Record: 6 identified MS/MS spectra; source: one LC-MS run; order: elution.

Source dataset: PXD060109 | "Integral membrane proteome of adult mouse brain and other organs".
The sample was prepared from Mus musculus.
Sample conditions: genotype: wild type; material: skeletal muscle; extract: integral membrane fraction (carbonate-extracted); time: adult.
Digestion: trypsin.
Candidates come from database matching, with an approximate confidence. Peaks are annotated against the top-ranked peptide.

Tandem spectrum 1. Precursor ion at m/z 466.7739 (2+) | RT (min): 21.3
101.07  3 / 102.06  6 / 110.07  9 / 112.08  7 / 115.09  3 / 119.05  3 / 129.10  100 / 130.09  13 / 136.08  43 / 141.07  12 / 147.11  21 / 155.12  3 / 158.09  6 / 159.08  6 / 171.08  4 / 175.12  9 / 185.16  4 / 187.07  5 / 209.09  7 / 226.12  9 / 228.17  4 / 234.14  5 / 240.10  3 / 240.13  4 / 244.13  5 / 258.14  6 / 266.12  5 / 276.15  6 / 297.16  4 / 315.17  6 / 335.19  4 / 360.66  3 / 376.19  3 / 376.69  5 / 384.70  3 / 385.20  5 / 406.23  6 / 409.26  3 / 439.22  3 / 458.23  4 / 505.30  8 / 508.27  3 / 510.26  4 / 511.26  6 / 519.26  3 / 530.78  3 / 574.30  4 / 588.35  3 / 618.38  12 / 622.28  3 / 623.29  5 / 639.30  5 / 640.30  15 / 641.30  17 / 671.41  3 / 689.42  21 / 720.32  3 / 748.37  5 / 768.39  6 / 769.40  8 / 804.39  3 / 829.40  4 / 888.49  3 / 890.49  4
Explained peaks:
  147.11 y1
  234.14 y2
  335.19 y3
  406.23 y4
  505.30 y5
  618.38 y6
  689.42 y7
  409.26 y8++
  244.13 b2
  315.17 b3
  129.10 y1-H2O
  130.09 y1-NH3
  671.41 y7-H2O
  226.12 b2-H2O
  297.16 b3-H2O
  769.40 b8-NH3
  385.20 b8-NH3++
Proposed sequence: DKAIVATSK (99%)

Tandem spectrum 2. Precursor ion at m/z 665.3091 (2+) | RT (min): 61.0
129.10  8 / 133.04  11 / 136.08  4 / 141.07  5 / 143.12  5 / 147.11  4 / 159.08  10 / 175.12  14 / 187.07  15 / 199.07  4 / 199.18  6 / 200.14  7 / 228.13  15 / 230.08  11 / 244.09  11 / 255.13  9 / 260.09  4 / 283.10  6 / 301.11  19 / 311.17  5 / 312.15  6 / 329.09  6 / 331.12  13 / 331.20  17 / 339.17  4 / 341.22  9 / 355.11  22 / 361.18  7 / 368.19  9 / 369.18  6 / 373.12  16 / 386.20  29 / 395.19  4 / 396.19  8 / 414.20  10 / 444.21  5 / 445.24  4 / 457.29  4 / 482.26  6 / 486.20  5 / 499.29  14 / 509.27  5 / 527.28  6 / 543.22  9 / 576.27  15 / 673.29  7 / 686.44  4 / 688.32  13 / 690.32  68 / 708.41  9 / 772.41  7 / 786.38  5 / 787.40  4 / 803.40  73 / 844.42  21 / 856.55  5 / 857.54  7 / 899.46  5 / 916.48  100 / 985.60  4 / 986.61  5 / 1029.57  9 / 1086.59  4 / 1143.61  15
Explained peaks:
  147.11 y1
  331.20 y3
  445.24 y4
  688.32 y6
  787.40 y7
  844.42 y8
  373.12 b3
  486.20 b4
  543.22 b5
  129.10 y1-H2O
  414.20 y8-NH3++
  355.11 b3-H2O
  133.04 immonium C(cam)
Proposed sequence: [Gln->pyro-Glu]-QTC[Carbamidomethyl]LGVNENPSK (99%)
Likely also present: GEGGILINSQGER [z=2] - y1 175.12, b2 187.07, b3 244.09, b4 301.11, y3 361.18, b6 527.28, y5 576.27, y6 690.32, y7 803.40, y8 916.48, y9 1029.57, y10 1086.59, y11 1143.61

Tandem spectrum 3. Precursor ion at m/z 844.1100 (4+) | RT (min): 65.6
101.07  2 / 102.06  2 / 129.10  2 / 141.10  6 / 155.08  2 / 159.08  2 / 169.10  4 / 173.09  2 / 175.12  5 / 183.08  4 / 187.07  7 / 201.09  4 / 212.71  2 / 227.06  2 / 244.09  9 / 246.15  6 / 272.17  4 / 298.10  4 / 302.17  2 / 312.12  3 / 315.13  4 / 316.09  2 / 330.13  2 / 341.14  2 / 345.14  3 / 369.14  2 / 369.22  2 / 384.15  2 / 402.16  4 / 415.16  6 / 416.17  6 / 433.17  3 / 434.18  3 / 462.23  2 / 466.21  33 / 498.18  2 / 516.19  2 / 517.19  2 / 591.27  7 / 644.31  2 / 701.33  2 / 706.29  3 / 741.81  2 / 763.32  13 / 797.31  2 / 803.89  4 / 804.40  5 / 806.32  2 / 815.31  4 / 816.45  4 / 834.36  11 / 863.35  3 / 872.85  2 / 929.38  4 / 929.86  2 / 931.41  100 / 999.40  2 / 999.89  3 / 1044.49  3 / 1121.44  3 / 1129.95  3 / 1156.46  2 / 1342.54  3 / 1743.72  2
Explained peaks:
  175.12 y1
  246.15 y2
  462.23 y4
  591.27 y5
  706.29 y6
  763.32 y7
  834.36 y8
  931.41 y9
  466.21 y9++
  1044.49 y10
  201.09 b2
  330.13 b3
  516.19 b5
  815.31 b16++
  929.38 b18++
  1129.95 b22++
  345.14 y6-NH3++
  183.08 b2-H2O
  312.12 b3-H2O
  369.14 b4-H2O
  498.18 b5-H2O
  863.35 b17-NH3++
  999.40 b20-H2O++
  999.89 b20-NH3++
  1121.44 b22-NH3++
  1156.46 b23-H2O++
  102.06 a1
  173.09 a2
  141.10 internal PA-CO
  159.08 internal TG
  169.10 internal PA
  187.07 internal EG
  244.09 internal QD
  315.13 internal QDA
  341.14 internal PAGD
  402.16 internal EGNT
  101.07 immonium Q
Proposed sequence: EAEGEGNTGSDHQSTELDGTQDAIPAGDESEAR (90%)

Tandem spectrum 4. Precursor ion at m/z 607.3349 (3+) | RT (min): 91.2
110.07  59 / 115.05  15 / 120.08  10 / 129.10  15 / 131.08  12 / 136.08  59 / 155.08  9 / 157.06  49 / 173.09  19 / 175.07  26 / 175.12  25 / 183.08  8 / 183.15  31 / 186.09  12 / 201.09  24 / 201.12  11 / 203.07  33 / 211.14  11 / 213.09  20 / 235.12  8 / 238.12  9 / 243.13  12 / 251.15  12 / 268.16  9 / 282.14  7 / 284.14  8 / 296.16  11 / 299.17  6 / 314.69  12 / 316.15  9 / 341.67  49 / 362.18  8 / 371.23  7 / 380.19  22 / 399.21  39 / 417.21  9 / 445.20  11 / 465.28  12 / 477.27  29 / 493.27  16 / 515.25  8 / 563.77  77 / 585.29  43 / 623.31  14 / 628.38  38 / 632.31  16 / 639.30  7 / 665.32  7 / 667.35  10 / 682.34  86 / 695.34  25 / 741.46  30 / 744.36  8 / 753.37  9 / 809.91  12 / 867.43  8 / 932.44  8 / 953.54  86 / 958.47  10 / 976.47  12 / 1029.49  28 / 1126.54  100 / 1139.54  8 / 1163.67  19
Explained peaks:
  175.12 y1
  628.38 y5
  314.69 y5++
  741.46 y6
  371.23 y6++
  953.54 y8
  477.27 y8++
  1163.67 y10
  201.09 b2
  183.08 b2-H2O
  296.16 b3-H2O
  639.30 b7-H2O
  173.09 a2
  299.17 internal IGQ
Proposed sequence: EAIGQGTPIPDLPEVKR (90%)

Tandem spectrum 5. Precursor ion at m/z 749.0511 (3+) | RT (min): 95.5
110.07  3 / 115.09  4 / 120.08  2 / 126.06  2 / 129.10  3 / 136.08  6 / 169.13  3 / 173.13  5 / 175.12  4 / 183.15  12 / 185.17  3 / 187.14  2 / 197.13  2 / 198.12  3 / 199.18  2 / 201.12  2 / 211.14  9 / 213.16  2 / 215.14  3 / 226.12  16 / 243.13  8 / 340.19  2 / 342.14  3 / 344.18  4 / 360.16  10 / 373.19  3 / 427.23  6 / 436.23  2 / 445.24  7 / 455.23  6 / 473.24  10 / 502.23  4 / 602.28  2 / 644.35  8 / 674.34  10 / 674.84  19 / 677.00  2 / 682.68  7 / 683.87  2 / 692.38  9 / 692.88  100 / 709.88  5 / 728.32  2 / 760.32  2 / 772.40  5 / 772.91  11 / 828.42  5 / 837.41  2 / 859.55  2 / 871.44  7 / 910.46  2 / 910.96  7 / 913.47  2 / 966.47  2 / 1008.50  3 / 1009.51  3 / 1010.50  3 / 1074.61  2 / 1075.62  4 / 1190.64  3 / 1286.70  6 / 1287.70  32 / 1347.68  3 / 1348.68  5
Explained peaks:
  175.12 y1
  871.44 y7
  436.23 y7++
  1008.50 y8
  1347.68 y11
  674.34 y11++
  772.40 y13++
  910.46 y15++
  201.12 b2
  828.42 y14-NH3++
  173.13 a2
  110.07 immonium H
  120.08 immonium F
  136.08 immonium Y
  1009.51 y8 isotope
  1010.50 y8 2nd isotope
  1348.68 y11 isotope
Proposed sequence: SLPQFEPVPLEHPHYEVAR (90%)

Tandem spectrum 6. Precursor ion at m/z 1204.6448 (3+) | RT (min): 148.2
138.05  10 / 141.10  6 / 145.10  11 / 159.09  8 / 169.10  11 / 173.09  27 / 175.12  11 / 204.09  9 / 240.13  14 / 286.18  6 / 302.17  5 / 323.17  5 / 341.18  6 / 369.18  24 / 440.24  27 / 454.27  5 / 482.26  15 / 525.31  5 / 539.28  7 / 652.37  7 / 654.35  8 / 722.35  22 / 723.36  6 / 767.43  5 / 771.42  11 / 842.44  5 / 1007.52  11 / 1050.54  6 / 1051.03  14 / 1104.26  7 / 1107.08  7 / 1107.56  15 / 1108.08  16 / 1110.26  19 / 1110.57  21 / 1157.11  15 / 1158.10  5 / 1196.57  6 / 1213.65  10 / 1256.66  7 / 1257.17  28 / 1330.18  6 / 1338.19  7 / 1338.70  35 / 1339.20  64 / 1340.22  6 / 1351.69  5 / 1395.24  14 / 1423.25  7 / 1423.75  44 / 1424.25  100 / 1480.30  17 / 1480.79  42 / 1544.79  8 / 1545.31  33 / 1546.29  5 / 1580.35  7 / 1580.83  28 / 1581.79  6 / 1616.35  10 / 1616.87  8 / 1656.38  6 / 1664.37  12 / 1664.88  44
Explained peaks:
  175.12 y1
  440.24 y4
  1050.54 y21++
  1107.08 y22++
  1256.66 y25++
  1338.19 y26++
  1423.25 y28++
  173.09 b2
  286.18 b3
  454.27 b5
  525.31 b6
  654.35 b7
  767.43 b8
  145.10 a2
  1051.03 y21++ isotope
Proposed sequence: TALPAAELGLYSLVLSGALAYAGRGLLEASQDGAHR (90%)